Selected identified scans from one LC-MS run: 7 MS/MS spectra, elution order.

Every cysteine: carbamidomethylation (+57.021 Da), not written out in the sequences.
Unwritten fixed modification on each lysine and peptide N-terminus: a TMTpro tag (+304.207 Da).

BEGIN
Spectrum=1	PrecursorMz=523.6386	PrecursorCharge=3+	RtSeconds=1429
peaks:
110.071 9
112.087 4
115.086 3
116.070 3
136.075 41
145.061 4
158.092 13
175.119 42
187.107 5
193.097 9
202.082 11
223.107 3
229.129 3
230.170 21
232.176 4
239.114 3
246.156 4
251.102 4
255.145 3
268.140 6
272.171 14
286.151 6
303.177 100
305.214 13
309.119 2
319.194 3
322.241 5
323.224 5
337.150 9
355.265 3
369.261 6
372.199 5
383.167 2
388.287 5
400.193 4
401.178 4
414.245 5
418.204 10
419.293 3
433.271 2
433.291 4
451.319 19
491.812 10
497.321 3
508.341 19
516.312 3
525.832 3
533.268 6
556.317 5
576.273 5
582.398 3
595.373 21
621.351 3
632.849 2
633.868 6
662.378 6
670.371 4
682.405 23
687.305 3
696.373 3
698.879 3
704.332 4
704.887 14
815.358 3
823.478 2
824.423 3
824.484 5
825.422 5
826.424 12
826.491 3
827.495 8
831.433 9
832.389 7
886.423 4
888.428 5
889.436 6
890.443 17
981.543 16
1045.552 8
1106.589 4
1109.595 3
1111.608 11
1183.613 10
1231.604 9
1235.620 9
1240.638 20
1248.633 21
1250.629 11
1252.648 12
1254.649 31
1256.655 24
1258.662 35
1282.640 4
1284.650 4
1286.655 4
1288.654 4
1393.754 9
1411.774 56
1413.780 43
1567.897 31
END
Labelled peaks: 175.119 (y_1 +R) | 246.156 (y_2 +A) | 303.177 (y_3 +G) | 418.204 (y_4 +D) | 576.273 (y_6 +GT) | 704.332 (y_7 +Q) | 832.389 (y_8 +Q) | 369.261 (b_1++ +K) | 433.291 (b_2++ +Q) | 497.321 (b_3++ +Q) | 525.832 (b_4++ +G) | 633.868 (b_6++ +TD) | 662.378 (b_7++ +G) | 158.092 (y_1-NH3) | 229.129 (y_2-NH3) | 286.151 (y_3-NH3) | 400.193 (y_4-H2O) | 401.178 (y_4-NH3) | 687.305 (y_7-NH3) | 815.358 (y_8-NH3) | 112.087 (Imm-R-NH3) | 305.214 (whole tag)
Candidate: KQQGTDGAR
Conf.: almost certain
Error: +0.8 ppm; Backbone bonds with an ion: 8 of 8; Measured neutral mass: 1567.894 Da

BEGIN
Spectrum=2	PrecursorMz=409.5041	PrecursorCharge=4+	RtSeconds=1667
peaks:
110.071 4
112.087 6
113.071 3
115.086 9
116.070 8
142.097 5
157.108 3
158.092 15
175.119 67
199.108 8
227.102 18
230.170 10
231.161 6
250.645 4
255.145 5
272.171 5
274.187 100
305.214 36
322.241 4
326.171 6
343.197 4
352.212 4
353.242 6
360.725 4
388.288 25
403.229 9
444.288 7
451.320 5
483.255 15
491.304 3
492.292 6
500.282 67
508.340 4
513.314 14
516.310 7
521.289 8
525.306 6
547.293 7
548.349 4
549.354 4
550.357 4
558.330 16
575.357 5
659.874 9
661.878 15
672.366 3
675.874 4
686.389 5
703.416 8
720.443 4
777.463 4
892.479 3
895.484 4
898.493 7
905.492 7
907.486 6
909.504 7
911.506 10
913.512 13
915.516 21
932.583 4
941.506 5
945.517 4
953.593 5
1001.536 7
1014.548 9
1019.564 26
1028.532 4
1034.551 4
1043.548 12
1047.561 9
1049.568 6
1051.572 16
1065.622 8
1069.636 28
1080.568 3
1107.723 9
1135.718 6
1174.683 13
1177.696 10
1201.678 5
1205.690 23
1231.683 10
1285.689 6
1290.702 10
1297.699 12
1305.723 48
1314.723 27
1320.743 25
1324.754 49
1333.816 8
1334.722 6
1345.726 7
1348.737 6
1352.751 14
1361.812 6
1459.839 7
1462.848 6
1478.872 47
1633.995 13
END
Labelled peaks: 175.119 (y_1 +R) | 274.187 (y_2 +V) | 403.229 (y_3 +E) | 500.282 (y_4 +P) | 250.645 (y_4++) | 932.583 (y_5 +K) | 1174.683 (y_7 +NQ) | 231.161 (b_1++ +R) | 575.357 (b_2 +N) | 703.416 (b_3 +Q) | 352.212 (b_3++) | 1135.718 (b_4 +K) | 1361.812 (b_6 +PE) | 157.108 (y_1-H2O) | 158.092 (y_1-NH3) | 483.255 (y_4-NH3) | 558.330 (b_2-NH3) | 686.389 (b_3-NH3) | 1107.723 (a_4) | 1333.816 (a_6) | 326.171 (PEV internal) | 112.087 (Imm-R-NH3) | 305.214 (whole tag)
Candidate: RNQKPEVR
Conf.: almost certain
Error: -0.0 ppm; Backbone bonds with an ion: 7 of 7; Measured neutral mass: 1633.987 Da

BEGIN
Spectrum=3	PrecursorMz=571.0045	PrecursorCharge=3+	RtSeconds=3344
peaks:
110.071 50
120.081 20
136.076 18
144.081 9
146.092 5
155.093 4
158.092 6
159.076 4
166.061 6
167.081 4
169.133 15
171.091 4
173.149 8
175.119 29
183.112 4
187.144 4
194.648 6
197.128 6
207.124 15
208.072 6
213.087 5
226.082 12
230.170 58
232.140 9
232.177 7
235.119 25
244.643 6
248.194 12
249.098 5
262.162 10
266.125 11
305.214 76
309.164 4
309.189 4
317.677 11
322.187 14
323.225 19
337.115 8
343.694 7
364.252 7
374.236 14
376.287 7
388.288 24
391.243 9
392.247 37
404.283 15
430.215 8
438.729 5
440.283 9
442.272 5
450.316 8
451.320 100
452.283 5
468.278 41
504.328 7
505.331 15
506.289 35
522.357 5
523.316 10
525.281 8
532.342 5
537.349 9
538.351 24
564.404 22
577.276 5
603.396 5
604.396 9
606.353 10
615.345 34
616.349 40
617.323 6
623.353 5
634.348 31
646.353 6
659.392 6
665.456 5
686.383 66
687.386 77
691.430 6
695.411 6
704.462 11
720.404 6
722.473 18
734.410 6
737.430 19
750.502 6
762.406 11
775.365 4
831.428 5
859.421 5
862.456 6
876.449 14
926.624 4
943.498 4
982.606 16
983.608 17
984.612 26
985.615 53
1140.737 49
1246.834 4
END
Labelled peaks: 451.320 (y_1 +K) | 564.404 (y_2 +I) | 665.456 (y_3 +T) | 722.473 (y_4 +G) | 392.247 (b_1 +S) | 506.289 (b_2 +N) | 634.348 (b_3 +Q) | 762.406 (b_4 +Q) | 876.449 (b_5 +N) | 704.462 (y_4-H2O) | 617.323 (b_3-NH3) | 859.421 (b_5-NH3) | 364.252 (a_1) | 606.353 (a_3) | 734.410 (a_4) | 305.214 (whole tag)
Candidate: SNQQNLGTIK
Conf.: almost certain
Error: -0.3 ppm; Backbone bonds with an ion: 9 of 9; Measured neutral mass: 1709.992 Da

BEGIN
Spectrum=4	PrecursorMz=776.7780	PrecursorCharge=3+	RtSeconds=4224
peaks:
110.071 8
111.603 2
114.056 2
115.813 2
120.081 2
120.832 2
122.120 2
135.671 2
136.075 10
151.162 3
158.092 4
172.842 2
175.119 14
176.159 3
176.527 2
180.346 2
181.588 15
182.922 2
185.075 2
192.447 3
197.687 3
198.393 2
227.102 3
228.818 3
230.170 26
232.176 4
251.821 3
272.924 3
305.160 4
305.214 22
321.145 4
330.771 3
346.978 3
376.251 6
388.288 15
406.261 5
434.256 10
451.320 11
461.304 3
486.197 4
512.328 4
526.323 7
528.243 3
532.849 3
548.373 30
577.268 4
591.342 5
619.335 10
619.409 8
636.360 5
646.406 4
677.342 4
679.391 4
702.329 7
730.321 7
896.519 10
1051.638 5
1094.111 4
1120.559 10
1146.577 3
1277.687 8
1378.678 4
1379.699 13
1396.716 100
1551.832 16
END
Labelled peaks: 451.320 (y_1 +K) | 548.373 (y_2 +P) | 619.409 (y_3 +A) | 1277.687 (y_9) | 434.256 (b_1 +E) | 619.335 (b_3 +GQ) | 1051.638 (b_4 +K) | 526.323 (b_4++) | 406.261 (a_1) | 591.342 (a_3) | 528.243 (PPEGF internal) | 120.081 (Imm-F) | 305.214 (whole tag)
Candidate: EGQKPPEGFMAPK
Conf.: almost certain
Error: -0.3 ppm; Backbone bonds with an ion: 6 of 12; Measured neutral mass: 2327.312 Da

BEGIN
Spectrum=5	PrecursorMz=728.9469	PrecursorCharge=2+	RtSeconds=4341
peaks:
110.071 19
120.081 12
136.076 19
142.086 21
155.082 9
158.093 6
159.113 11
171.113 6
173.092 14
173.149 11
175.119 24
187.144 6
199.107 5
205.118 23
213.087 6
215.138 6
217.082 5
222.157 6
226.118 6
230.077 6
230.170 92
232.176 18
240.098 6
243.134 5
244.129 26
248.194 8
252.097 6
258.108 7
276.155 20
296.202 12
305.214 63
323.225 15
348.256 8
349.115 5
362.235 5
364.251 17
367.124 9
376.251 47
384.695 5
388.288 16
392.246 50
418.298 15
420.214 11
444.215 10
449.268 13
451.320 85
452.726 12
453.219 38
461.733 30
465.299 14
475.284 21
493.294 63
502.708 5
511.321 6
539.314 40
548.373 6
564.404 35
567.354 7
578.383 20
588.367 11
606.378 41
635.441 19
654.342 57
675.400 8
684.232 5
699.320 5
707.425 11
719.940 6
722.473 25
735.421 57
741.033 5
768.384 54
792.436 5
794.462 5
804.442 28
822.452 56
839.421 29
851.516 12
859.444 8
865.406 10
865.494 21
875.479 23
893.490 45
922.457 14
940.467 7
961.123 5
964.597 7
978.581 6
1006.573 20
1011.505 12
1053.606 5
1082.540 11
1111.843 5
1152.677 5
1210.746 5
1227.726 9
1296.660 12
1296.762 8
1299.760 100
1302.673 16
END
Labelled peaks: 451.320 (y_1 +K) | 564.404 (y_2 +L) | 635.441 (y_3 +A) | 722.473 (y_4 +S) | 851.516 (y_5 +E) | 964.597 (y_6 +I) | 392.246 (b_1 +S) | 493.294 (b_2 +T) | 606.378 (b_3 +I) | 735.421 (b_4 +E) | 822.452 (b_5 +S) | 893.490 (b_6 +A) | 1006.573 (b_7 +L) | 475.284 (b_2-H2O) | 588.367 (b_3-H2O) | 804.442 (b_5-H2O) | 875.479 (b_6-H2O) | 364.251 (a_1) | 465.299 (a_2) | 578.383 (a_3) | 707.425 (a_4) | 794.462 (a_5) | 865.494 (a_6) | 978.581 (a_7) | 719.940 (parent-H2O++) | 305.214 (whole tag)
Candidate: STIESALK
Conf.: almost certain
Error: -0.1 ppm; Backbone bonds with an ion: 7 of 7; Measured neutral mass: 1455.879 Da

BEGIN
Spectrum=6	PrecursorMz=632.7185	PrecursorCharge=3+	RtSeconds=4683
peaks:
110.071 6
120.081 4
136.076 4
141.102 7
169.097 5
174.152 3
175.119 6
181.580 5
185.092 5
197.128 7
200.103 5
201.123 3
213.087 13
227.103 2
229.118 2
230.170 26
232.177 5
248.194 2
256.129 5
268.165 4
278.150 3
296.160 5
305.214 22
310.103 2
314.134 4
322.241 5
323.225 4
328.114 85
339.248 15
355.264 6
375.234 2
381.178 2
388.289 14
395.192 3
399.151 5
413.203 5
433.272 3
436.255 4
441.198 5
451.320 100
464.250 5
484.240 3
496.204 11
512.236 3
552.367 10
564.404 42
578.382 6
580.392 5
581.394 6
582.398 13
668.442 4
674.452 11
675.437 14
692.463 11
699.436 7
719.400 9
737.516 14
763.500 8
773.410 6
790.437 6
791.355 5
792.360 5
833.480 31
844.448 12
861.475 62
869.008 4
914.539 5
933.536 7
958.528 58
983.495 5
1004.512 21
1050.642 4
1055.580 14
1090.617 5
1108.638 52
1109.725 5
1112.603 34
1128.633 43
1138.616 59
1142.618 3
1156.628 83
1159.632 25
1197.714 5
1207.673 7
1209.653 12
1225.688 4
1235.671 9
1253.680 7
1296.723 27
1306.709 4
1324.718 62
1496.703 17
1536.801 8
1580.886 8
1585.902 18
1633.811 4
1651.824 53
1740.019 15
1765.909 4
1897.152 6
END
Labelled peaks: 451.320 (y_1 +K) | 552.367 (y_2 +T) | 699.436 (y_3 +F) | 933.536 (y_5 +SF) | 1159.632 (y_7 +PE) | 737.516 (b_1 +K) | 1050.642 (b_4 +PES) | 1197.714 (b_5 +F) | 120.081 (Imm-F) | 305.214 (whole tag)
Candidate: KPESFFTK
Conf.: highly likely
Error: -0.1 ppm; Backbone bonds with an ion: 6 of 7; Measured neutral mass: 1895.134 Da

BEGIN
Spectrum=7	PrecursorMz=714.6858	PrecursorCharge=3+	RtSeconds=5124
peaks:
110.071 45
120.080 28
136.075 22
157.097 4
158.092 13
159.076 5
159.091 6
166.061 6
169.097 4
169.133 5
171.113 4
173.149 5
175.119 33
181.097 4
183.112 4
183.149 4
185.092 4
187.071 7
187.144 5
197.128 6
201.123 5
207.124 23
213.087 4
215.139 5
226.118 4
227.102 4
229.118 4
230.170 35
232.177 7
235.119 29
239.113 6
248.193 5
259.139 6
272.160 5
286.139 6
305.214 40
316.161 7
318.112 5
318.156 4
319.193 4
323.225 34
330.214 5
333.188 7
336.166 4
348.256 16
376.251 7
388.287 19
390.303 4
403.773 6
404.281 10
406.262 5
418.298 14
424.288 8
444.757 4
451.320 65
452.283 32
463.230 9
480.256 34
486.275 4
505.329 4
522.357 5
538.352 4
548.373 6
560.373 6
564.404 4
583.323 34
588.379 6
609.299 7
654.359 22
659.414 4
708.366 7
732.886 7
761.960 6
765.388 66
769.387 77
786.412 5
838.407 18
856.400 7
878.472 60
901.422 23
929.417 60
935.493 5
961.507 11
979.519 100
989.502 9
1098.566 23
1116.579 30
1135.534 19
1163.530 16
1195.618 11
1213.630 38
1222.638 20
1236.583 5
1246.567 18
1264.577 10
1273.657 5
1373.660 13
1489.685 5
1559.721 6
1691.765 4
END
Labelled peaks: 175.119 (y_1 +R) | 333.188 (y_3 +GT) | 480.256 (y_4 +F) | 609.299 (y_5 +E) | 708.366 (y_6 +V) | 765.388 (y_7 +G) | 878.472 (y_8 +I) | 979.519 (y_9 +T) | 1116.579 (y_10 +H) | 1213.630 (y_11 +P) | 1373.660 (y_12 +C) | 1559.721 (y_14 +AD) | 452.283 (b_1 +F) | 583.323 (b_2 +M) | 654.359 (b_3 +A) | 769.387 (b_4 +D) | 929.417 (b_5 +C) | 1163.530 (b_7 +PH) | 1264.577 (b_8 +T) | 158.092 (y_1-NH3) | 259.139 (y_2-NH3) | 316.161 (y_3-NH3) | 463.230 (y_4-NH3) | 961.507 (y_9-H2O) | 1098.566 (y_10-H2O) | 1195.618 (y_11-H2O) | 1246.567 (b_8-H2O) | 424.288 (a_1) | 901.422 (a_5) | 1135.534 (a_7) | 1236.583 (a_8) | 157.097 (GV internal) | 159.076 (GT internal) | 171.113 (IG internal) | 187.071 (AD internal) | 187.144 (TI-CO internal) | 197.128 (TI-H2O internal) | 201.123 (VE-CO internal) | 207.124 (PH-CO internal) | 215.139 (TI internal) | 229.118 (VE internal) | 235.119 (PH internal) | 239.113 (HT internal) | 272.160 (TIG internal) | 286.139 (GVE internal) | 318.112 (MAD internal) | 318.156 (PHT-H2O internal) | 336.166 (PHT internal) | 110.071 (Imm-H) | 120.080 (Imm-F) | 305.214 (whole tag)
Candidate: FMADCPHTIGVEFGTR
Conf.: almost certain
Error: -0.1 ppm; Backbone bonds with an ion: 14 of 15; Measured neutral mass: 2141.036 Da

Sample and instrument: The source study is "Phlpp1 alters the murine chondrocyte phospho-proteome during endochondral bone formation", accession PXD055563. In terms of species, the sample is from Mus musculus. Experimental condition: material: chondrocytes; extract: total protein (unenriched); fraction: 07. Cleavage enzyme: trypsin. Spectra were acquired on Orbitrap Fusion Lumos.